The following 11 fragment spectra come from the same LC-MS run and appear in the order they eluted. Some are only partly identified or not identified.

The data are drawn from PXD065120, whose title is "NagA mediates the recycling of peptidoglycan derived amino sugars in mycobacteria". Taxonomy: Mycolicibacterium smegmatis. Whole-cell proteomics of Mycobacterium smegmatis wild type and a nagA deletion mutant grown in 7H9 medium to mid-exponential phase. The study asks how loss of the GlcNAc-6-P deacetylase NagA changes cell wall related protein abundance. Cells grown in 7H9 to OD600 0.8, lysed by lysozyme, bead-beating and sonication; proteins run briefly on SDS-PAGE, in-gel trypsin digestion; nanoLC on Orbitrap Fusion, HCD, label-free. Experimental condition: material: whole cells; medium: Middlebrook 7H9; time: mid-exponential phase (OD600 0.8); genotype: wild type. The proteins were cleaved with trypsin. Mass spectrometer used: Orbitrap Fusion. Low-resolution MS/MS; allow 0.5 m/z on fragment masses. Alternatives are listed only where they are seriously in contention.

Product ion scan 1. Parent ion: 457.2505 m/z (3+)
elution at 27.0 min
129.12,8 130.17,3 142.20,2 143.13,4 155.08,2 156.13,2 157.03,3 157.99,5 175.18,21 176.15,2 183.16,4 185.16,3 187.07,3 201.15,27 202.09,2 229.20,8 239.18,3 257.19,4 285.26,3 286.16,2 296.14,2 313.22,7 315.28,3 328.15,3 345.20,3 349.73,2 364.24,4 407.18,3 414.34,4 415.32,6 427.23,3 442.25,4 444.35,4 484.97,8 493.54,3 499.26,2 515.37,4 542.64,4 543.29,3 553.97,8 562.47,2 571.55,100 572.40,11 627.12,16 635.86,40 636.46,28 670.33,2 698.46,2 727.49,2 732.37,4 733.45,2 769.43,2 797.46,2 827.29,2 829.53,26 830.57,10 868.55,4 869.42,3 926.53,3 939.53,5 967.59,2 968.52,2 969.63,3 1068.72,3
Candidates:
- VEGVRPGC[Carbamidomethyl]AVAVR: confident, 99%
Fragment assignments:
175.18	y1
201.15	a2
229.20	b2
257.19	y2-NH3
345.20	y3
415.32	y8++
444.35	y4
484.97	y9-NH3++
493.54	y9++
515.37	y5
571.55	y11++
627.12	y12-H2O++
635.86	y12++
732.37	y7
733.45	y7 isotope
829.53	y8
830.57	y8 isotope
926.53	b9
968.52	y9-NH3

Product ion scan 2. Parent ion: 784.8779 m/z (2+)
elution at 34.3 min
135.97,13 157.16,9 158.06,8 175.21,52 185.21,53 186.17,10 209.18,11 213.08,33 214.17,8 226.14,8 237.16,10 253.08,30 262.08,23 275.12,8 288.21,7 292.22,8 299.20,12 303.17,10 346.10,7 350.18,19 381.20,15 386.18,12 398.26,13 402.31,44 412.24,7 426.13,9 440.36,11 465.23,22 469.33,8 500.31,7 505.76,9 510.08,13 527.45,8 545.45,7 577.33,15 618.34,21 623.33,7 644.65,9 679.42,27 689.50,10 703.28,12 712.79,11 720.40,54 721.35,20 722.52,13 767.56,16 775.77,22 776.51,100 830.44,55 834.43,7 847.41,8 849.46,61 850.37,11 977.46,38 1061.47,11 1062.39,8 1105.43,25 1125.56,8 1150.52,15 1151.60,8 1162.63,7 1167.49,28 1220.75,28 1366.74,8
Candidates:
- RYVSVDGGMSDNIR: fairly confident, 90%
Fragment assignments:
135.97	imm(Y)
157.16	y1-H2O
175.21	y1
288.21	y2
292.22	a2
303.17	b2-NH3
402.31	y3
500.31	y4-NH3
577.33	a5
703.28	b6-NH3
720.40	b6
721.35	b6 isotope
775.77	precursor-H2O++
834.43	b8
849.46	y8
850.37	y8 isotope
1150.52	y11
1151.60	y11 isotope
1167.49	b11
1366.74	a13

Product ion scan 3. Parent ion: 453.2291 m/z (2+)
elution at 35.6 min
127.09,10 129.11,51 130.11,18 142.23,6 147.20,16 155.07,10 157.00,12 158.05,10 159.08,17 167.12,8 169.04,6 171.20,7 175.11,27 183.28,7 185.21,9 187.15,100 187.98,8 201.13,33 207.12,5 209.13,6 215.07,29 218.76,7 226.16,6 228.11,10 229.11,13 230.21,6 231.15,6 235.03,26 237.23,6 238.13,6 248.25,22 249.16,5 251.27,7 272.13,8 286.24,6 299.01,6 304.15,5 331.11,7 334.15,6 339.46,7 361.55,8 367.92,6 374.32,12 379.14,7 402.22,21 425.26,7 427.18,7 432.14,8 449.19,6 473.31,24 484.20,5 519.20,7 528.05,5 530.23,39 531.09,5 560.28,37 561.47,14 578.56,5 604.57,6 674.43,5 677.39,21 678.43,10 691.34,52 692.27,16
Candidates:
- DVMSAAGVR: confident, 99%
Fragment assignments:
157.00	y1-H2O
175.11	y1
187.15	a2
215.07	b2
331.11	y3
402.22	y4
473.31	y5
560.28	y6
561.47	y6 isotope
691.34	y7
692.27	y7 isotope

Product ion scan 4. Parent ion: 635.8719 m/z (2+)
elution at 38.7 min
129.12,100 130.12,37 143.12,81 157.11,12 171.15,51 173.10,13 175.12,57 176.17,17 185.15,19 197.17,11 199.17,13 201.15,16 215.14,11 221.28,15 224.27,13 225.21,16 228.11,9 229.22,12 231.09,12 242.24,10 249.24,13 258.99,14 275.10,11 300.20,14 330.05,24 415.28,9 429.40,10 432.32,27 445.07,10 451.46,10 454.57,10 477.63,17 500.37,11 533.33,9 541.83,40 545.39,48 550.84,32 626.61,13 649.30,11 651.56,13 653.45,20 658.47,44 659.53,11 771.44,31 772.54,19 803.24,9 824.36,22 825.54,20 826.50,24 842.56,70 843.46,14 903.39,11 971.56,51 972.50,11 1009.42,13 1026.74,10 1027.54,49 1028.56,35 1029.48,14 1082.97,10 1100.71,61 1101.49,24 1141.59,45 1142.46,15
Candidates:
- AVEEALLIKER: confident, 99%
Fragment assignments:
143.12	a2
157.11	y1-H2O
171.15	b2
175.12	y1
300.20	b3
330.05	y5++
415.28	y3-NH3
432.32	y3
500.37	b5
545.39	y4
550.84	y9++
658.47	y5
659.53	y5 isotope
771.44	y6
772.54	y6 isotope
842.56	y7
843.46	y7 isotope
971.56	y8
972.50	y8 isotope
1100.71	y9

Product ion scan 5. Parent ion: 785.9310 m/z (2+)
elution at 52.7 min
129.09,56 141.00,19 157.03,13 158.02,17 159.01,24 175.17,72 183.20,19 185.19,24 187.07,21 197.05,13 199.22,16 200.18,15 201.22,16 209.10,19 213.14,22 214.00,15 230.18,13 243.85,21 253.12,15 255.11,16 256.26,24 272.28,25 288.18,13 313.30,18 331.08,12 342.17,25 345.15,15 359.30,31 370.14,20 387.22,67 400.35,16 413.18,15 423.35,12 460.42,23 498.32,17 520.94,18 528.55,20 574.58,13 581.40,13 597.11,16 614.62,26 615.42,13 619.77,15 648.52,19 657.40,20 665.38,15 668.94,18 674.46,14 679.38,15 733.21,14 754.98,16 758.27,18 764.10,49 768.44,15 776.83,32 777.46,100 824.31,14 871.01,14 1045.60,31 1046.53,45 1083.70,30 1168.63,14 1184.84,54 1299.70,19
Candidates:
- RDDTVLVQLATPSR: confident, 99%
Fragment assignments:
129.09	a1
175.17	y1
255.11	b2-NH3
272.28	b2
359.30	y3
370.14	b3-NH3
387.22	b3
460.42	y4 or a4
776.83	precursor-H2O++
1083.70	y10
1184.84	y11
1299.70	y12

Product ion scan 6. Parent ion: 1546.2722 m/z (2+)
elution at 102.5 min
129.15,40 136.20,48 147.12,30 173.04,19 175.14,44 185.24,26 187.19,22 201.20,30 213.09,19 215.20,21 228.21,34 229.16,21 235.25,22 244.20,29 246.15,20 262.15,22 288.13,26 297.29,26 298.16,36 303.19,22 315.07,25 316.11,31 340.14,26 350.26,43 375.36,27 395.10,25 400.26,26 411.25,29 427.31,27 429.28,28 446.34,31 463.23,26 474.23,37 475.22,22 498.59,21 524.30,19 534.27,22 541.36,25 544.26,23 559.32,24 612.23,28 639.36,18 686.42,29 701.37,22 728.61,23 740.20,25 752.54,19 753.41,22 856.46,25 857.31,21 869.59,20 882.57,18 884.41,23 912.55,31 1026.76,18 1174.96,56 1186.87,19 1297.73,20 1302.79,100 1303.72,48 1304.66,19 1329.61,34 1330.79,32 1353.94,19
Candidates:
- SVYVAAPDHIVEWPADAGEGDLLPTLAER: tentative, 45%
- none of these: tentative, 55%
Fragment assignments:
136.20	imm(Y)
175.14	y1
187.19	b2
350.26	b3
375.36	y3
686.42	y6
912.55	y8
1302.79	b25++

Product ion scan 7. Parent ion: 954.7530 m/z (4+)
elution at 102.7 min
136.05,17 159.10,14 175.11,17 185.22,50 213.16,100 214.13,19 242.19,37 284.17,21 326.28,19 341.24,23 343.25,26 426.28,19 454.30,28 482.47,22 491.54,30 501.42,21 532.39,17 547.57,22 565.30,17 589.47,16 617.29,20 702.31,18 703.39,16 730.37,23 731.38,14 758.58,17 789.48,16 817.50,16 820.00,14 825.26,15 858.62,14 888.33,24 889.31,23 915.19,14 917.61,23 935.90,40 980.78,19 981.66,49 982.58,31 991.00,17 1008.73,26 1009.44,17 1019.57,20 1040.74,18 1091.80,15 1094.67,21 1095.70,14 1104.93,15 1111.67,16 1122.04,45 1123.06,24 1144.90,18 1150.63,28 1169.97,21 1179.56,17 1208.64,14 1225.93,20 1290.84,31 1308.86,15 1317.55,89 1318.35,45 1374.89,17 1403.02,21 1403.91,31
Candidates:
- IVLQPGEGLYLPAGNLHAYLHGVGVEVMANSDNVLR: fairly confident, 90%
Fragment assignments:
136.05	imm(Y)
175.11	y1
185.22	a2
213.16	b2
326.28	b3
426.28	a4
454.30	b4
501.42	y4
702.31	y13++
817.50	y7
888.33	y8
1019.57	y9
1122.04	y32+++
1317.55	y25++
1403.91	y13

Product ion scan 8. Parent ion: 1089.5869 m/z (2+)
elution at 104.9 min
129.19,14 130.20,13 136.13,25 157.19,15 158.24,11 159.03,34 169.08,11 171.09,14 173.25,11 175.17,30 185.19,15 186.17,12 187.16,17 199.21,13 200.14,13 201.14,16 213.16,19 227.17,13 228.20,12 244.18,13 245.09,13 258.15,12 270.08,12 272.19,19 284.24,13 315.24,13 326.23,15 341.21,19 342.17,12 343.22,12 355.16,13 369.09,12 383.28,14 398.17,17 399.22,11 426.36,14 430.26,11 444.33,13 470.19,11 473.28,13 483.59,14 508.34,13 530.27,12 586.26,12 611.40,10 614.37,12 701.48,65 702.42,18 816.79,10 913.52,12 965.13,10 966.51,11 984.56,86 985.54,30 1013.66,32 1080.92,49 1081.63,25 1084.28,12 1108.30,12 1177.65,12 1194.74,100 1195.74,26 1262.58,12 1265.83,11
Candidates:
- RDASGPLAVVLDAPDVLWAGR: fairly confident, 90%
Fragment assignments:
129.19	a1
157.19	y1-H2O
159.03	imm(W)
175.17	y1
244.18	a2
272.19	b2
315.24	a3
326.23	b3-NH3
343.22	b3
430.26	b4
470.19	b5-NH3
701.48	y6
702.42	y6 isotope
913.52	y8
966.51	b10
984.56	y9
985.54	y9 isotope
1080.92	precursor-H2O++
1177.65	b12-NH3
1194.74	b12
1195.74	b12 isotope
1265.83	b13

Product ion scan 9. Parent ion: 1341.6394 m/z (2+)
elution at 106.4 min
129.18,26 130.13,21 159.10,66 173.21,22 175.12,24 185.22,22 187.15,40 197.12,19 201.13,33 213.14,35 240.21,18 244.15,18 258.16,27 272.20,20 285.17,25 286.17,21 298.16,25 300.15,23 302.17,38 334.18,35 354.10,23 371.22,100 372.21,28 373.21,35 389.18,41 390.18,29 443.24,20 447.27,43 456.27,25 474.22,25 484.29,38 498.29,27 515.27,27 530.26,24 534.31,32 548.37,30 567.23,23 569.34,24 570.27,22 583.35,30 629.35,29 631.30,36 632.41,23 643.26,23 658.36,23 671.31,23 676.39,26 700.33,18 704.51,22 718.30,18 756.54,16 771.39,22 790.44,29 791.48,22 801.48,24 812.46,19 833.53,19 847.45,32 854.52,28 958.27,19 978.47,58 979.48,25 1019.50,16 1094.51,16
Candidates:
- WDSLGEFLALGASLEDMGNKTGNEK: fairly confident, 90%
Fragment assignments:
129.18	y1-H2O
258.16	y2-H2O
302.17	b2
371.22	b3-H2O
373.21	y3-NH3
389.18	b3
390.18	y3
447.27	y4
474.22	a4
484.29	b4-H2O
530.26	y5-H2O
548.37	y5
658.36	y6-H2O
676.39	y6
790.44	y7
847.45	y8
978.47	y9
979.48	y9 isotope
1019.50	b9

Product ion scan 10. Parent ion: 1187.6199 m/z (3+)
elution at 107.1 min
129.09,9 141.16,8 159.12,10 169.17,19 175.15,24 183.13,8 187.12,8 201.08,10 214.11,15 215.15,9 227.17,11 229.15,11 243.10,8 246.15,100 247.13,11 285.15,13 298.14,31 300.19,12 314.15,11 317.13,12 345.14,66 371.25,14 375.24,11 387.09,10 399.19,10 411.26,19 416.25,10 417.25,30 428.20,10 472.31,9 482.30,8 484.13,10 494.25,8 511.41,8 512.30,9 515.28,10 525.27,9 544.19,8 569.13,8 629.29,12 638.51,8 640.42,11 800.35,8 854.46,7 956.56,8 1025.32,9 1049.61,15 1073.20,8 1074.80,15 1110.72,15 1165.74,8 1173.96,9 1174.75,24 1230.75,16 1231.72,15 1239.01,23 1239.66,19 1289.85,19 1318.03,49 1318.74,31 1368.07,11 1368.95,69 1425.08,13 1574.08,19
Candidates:
- MNVAPAELTGTEQAVLLVLMAESRPVPNPDLER: fairly confident, 90%
Fragment assignments:
175.15	y1
229.15	b2-NH3
246.15	b2
317.13	a3
345.14	b3
399.19	b4-NH3 or y3-H2O
416.25	b4
417.25	y3
515.28	y4-NH3
629.29	y5
956.56	a10
1025.32	y18++
1049.61	y29+++
1073.20	y30+++
1074.80	y19++
1173.96	y21++
1239.01	y22++
1318.03	y24++
1368.07	y25++
1425.08	y26++

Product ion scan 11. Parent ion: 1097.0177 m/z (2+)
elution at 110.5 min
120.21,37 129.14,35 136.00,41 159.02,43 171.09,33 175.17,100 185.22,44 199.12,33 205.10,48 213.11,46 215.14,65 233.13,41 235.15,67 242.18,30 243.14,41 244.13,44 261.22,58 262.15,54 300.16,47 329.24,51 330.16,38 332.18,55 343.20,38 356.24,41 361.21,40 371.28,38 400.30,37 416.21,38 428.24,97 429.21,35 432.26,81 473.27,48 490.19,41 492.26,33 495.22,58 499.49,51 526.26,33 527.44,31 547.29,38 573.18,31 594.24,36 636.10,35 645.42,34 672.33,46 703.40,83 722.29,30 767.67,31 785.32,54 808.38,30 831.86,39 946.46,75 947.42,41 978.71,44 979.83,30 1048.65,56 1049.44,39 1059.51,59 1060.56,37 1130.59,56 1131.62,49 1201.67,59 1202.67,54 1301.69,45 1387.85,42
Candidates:
- AVEAGAEVVMELADQFWGDR: fairly confident, 90%
Fragment assignments:
120.21	imm(F)
159.02	imm(W)
171.09	b2
175.17	y1
300.16	b3
371.28	b4
428.24	b5
429.21	b5 isotope
808.38	y6